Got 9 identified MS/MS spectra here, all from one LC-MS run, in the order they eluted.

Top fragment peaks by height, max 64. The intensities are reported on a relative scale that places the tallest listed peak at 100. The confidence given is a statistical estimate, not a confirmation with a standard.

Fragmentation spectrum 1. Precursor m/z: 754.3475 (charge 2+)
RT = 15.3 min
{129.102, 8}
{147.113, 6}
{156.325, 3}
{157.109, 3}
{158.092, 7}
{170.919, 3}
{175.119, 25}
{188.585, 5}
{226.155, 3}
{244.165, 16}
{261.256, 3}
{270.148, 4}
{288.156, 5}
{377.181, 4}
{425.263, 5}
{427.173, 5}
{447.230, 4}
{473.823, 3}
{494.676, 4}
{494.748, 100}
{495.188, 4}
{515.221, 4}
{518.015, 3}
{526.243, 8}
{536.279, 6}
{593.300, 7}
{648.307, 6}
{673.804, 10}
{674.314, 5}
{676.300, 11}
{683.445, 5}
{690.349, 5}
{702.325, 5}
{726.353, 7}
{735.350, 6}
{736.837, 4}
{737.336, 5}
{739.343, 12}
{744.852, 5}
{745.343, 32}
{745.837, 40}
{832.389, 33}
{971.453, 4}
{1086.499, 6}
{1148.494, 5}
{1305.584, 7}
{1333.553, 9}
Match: SGPYDRPSGGSSGGAR (prob. 0.90)
Ion assignments: y1 175.119; y5 447.230; y8 648.307; y10 832.389; y11++ 494.748; b6 676.300; b12 1148.494; y1-H2O 157.109; y1-NH3 158.092; y12-NH3 1086.499; y14-NH3++ 673.804; p-H2O++ 745.343; p-NH3++ 745.837

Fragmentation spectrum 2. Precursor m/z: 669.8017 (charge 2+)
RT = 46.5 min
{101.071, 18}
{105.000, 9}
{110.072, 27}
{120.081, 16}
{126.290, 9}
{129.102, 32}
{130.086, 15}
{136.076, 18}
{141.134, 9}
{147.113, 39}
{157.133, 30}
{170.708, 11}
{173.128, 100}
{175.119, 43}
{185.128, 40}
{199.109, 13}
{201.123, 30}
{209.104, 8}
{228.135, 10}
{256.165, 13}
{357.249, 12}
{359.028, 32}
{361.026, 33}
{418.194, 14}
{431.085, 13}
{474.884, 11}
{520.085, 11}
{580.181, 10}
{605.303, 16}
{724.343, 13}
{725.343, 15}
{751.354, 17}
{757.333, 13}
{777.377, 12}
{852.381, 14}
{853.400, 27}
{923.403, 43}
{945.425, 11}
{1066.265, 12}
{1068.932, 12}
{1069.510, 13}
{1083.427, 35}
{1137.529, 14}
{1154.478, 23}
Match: IAAC(+57.02)GDYC(+57.02)VGPR (prob. 0.90)
Ion assignments: y1 175.119; y6 751.354; y8 923.403; y9 1083.427; y10 1154.478; b2 185.128; b3 256.165; a2 157.133; imm. Y 136.076

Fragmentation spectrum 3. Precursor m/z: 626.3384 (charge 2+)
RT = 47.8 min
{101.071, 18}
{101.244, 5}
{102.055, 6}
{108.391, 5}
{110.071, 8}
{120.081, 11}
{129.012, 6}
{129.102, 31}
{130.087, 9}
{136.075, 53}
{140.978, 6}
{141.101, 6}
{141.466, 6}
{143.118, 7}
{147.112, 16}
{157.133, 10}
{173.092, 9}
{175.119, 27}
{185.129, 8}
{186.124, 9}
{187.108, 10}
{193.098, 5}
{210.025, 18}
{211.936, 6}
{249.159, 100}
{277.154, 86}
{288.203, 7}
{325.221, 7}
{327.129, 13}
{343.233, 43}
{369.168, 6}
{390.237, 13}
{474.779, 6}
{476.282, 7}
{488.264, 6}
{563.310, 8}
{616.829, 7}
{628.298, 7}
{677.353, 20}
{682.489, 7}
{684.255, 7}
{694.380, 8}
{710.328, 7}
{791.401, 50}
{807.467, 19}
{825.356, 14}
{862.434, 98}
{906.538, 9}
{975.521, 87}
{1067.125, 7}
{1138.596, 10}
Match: IYIANNSTSIR (prob. 0.99)
Ion assignments: y1 175.119; y2 288.203; y4 476.282; y5 563.310; y6 677.353; y7 791.401; y8 862.434; y9 975.521; y9++ 488.264; y10 1138.596; b2 277.154; b3 390.237; a2 249.159; internal IA-CO 157.133; internal IA 185.129; imm. Y 136.075

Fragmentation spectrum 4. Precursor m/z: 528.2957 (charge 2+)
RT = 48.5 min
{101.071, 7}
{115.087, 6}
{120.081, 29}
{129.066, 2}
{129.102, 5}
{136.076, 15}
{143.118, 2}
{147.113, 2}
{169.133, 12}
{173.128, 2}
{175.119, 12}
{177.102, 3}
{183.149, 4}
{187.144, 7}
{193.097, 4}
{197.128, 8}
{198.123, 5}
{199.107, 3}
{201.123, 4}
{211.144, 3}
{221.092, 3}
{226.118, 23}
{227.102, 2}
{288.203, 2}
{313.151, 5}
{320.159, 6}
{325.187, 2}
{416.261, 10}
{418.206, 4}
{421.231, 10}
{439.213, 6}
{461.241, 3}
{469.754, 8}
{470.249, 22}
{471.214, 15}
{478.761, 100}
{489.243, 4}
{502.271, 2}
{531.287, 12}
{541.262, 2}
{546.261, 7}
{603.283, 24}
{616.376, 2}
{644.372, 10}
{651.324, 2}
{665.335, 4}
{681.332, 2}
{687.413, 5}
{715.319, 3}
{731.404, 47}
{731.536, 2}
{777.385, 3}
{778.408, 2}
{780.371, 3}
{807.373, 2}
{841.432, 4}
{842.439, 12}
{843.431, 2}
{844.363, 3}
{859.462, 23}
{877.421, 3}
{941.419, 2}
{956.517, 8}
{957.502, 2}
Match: VPQSIDQLR (prob. 0.99)
Ion assignments: y1 175.119; y2 288.203; y3 416.261; y4 531.287; y5 644.372; y6 731.404; y7 859.462; y8 956.517; y8++ 478.761; b2 197.128; b3 325.187; y7-NH3 842.439; y7-H2O++ 421.231; y8-H2O++ 469.754; y8-NH3++ 470.249; a2 169.133; internal SI-CO 173.128; internal PQ-CO 198.123; internal SI 201.123; internal PQ 226.118; internal PQS 313.151; internal PQSID 541.262; imm. Q 101.071
Likely interfering peptide: VGYVAGGGGGGFGGANER, charge 3, m/z 527.92; its peaks: b3 320.159; y3 418.206; y4 489.243; y5 546.261; y6 603.283; y8 807.373

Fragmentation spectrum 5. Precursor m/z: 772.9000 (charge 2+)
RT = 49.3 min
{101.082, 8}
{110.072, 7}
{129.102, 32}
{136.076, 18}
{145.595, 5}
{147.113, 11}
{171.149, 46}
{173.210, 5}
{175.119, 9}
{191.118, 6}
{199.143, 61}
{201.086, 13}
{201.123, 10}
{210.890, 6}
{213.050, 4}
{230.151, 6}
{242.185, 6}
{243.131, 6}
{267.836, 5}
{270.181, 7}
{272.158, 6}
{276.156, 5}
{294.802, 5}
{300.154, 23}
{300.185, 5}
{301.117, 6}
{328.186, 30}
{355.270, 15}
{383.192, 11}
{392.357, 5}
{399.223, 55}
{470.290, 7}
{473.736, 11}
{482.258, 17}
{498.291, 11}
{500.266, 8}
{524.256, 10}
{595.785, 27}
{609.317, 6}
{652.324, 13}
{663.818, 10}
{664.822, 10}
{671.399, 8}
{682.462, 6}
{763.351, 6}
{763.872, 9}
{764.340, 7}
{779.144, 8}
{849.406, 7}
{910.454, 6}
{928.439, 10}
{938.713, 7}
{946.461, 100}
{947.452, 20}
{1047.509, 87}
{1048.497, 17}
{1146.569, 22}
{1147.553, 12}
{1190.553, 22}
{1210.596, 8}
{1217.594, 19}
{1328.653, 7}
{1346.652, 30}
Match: VVEAVTPTETFSHK (prob. 0.99)
Ion assignments: y1 147.113; y7 849.406; y8 946.461; y8++ 473.736; y9 1047.509; y9++ 524.256; y10 1146.569; y11++ 609.317; y12 1346.652; b2 199.143; b3 328.186; b4 399.223; b5 498.291; y1-H2O 129.102; y4-H2O 500.266; y8-H2O 928.439; y12-H2O 1328.653; y12-H2O++ 664.822; a2 171.149; internal EA 201.086; internal VT 201.123; internal AVT 272.158; internal VEA 300.154; imm. H 110.072

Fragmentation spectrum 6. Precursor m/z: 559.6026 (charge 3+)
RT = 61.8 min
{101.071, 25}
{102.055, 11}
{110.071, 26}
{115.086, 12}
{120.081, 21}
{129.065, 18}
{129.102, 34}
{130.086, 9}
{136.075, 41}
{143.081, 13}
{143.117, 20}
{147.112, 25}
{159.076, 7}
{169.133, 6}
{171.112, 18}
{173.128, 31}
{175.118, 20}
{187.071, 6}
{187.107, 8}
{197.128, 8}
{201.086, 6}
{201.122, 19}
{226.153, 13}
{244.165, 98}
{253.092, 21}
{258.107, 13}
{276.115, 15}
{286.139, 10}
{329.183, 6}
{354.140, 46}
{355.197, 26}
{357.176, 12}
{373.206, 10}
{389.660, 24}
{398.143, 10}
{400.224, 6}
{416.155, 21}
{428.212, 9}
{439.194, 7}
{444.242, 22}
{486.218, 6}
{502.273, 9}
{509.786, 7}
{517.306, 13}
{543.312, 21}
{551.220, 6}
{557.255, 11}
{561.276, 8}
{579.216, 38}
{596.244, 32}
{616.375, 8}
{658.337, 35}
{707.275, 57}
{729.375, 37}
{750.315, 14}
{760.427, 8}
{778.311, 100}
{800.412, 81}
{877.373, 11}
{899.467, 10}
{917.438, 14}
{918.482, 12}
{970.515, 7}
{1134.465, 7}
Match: HDYYQAVAADVAEPK (prob. 0.99)
Ion assignments: y1 147.112; y2 244.165; y3 373.206; y3++ 187.107; y4 444.242; y5 543.312; y6 658.337; y7 729.375; y8 800.412; y10 970.515; b2 253.092; b3 416.155; b4 579.216; b5 707.275; b5++ 354.140; b6 778.311; b6++ 389.660; b7 877.373; b7++ 439.194; y1-H2O 129.102; y1-NH3 130.086; y2-H2O 226.153; y3-H2O 355.197; b3-H2O 398.143; a4 551.220; a6 750.315; internal AA-CO 115.086; internal AA 143.081; internal AV-CO 143.117; internal AD-CO 159.076; internal AV 171.112; internal AD 187.071; internal AE 201.086; internal AAD 258.107; internal ADV 286.139; internal VAAD 357.176; imm. Q 101.071; imm. E 102.055; imm. H 110.071; imm. Y 136.075

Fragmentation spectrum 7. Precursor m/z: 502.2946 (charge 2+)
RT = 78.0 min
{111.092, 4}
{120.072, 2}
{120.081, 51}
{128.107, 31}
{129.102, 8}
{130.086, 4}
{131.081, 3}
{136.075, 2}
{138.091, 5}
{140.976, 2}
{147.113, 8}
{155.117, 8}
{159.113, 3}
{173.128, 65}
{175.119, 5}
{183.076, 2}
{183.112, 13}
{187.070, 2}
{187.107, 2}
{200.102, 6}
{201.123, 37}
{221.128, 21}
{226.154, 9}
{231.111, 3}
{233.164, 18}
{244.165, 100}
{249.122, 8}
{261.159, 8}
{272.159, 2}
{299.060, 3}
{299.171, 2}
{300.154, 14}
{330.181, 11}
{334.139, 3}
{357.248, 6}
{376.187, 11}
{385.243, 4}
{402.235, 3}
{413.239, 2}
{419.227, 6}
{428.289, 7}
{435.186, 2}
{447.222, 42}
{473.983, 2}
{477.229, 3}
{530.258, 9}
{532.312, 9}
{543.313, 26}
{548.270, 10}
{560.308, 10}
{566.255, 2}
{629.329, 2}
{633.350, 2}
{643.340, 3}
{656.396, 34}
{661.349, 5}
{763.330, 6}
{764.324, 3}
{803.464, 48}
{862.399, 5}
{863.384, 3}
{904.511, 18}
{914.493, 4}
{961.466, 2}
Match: VTFIDAIPK (prob. 0.99)
Ion assignments: y1 147.113; y2 244.165; y3 357.248; y4 428.289; y5 543.313; y5++ 272.159; y6 656.396; y7 803.464; y7++ 402.235; y8 904.511; b2 201.123; y1-H2O 129.102; y1-NH3 130.086; y2-H2O 226.154; b2-H2O 183.112; b3-H2O 330.181; b6-H2O 629.329; a2 173.128; internal DA 187.070; internal TF-CO 221.128; internal TF-H2O 231.111; internal FI-CO 233.164; internal TF 249.122; internal FI 261.159; internal IDA 300.154; internal FID 376.187; internal IDAI 413.239; internal FIDA 447.222; imm. F 120.081

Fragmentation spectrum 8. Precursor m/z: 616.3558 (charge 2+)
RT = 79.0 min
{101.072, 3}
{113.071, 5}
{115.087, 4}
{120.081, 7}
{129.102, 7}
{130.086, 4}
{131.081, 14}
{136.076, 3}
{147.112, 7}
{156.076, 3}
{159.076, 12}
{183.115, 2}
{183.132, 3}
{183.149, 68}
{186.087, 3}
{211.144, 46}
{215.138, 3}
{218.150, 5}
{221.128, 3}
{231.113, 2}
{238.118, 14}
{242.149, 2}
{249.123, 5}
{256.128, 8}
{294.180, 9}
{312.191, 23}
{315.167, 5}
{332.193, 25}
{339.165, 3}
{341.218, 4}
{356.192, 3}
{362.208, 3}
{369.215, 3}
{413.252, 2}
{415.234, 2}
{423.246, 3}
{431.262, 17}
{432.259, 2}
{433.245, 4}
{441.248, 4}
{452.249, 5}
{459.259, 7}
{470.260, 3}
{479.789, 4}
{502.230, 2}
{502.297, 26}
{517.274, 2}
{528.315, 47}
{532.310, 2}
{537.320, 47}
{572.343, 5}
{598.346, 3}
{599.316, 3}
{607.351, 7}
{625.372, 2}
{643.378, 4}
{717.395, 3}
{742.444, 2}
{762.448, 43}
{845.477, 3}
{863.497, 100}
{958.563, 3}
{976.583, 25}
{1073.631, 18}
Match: GTPLTFIAVNAK (prob. 0.99)
Ion assignments: y1 147.112; y2 218.150; y3 332.193; y4 431.262; y5 502.297; y7 762.448; y8 863.497; y9 976.583; y10 1073.631; y10++ 537.320; b2 159.076; b3 256.128; b4 369.215; b5 470.260; y1-H2O 129.102; y1-NH3 130.086; y3-NH3 315.167; y4-H2O 413.252; y8-H2O 845.477; y8-H2O++ 423.246; y9-H2O 958.563; y9-H2O++ 479.789; y10-H2O++ 528.315; b3-H2O 238.118; b5-H2O 452.249; b6-H2O 599.316; a2 131.081; a4 341.218; p-H2O++ 607.351; internal PL-CO 183.149; internal NA 186.087; internal PL 211.144; internal LT 215.138; internal TF-CO 221.128; internal TF-H2O 231.113; internal TF 249.123; internal TPL-H2O 294.180; internal TPL 312.191; internal AVNA 356.192; internal LTF 362.208; internal TFIA 433.245; internal PLTF 459.259; internal PLTFI 572.343; internal PLTFIA 643.378; imm. F 120.081

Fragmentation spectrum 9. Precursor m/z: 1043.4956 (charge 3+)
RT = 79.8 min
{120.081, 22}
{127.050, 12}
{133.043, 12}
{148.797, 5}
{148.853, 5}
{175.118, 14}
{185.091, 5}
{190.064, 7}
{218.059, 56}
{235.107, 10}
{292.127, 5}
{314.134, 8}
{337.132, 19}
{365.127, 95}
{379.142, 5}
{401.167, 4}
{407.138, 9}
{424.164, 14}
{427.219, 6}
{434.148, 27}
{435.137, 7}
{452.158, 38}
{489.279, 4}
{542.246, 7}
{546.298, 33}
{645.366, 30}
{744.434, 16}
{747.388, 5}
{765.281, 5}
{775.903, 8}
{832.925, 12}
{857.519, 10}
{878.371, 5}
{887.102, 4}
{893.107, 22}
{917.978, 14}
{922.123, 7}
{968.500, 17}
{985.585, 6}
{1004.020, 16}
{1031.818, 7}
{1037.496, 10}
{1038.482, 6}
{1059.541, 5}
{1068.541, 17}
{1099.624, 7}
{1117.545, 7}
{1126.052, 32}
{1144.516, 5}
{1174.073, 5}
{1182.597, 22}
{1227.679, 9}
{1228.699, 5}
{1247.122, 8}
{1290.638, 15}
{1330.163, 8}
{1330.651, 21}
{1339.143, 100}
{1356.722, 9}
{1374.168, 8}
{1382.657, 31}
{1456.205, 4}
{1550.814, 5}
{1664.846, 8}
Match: C(+57.02)GFSPSEIDEATGINGHEQNQLVVGSQVR (prob. 0.99)
Ion assignments: y1 175.118; y4 489.279; y5 546.298; y6 645.366; y7 744.434; y8 857.519; y9 985.585; y10 1099.624; y11 1227.679; y12 1356.722; y13++ 747.388; y14 1550.814; y14++ 775.903; y15 1664.846; y15++ 832.925; y17++ 917.978; y18++ 968.500; y19++ 1004.020; y20++ 1068.541; y21++ 1126.052; y22++ 1182.597; y23++ 1247.122; y24++ 1290.638; y26+++ 922.123; y27++ 1456.205; b2 218.059; b3 365.127; b4 452.158; b7 765.281; b8 878.371; y20-H2O++ 1059.541; y21-NH3++ 1117.545; y22-NH3++ 1174.073; y25-H2O++ 1330.163; y25-NH3++ 1330.651; y26-NH3++ 1374.168; b4-H2O 434.148; a1 133.043; a2 190.064; a3 337.132; a4 424.164; p-H2O+++ 1037.496; internal SP 185.091; internal FS 235.107; internal GFS 292.127; internal PSE 314.134; internal SPSE 401.167; internal PSEI 427.219; internal PSEID 542.246; imm. F 120.081

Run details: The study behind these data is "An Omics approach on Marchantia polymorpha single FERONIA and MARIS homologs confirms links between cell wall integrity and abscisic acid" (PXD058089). Origin (species): Marchantia polymorpha. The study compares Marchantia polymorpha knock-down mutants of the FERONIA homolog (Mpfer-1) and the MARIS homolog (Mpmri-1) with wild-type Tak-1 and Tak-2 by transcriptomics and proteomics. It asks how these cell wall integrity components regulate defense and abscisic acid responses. Sample details: run type: fraction series; material: thallus with rhizoids; pooled conditions: Tak-1, Tak-2, Mpfer-1, Mpmri-1; extract: strong cation exchange fractionation; fraction: SCX fraction 7. Protease used: trypsin. The measurements used Q Exactive Plus as the mass spectrometer and HCD for fragmentation.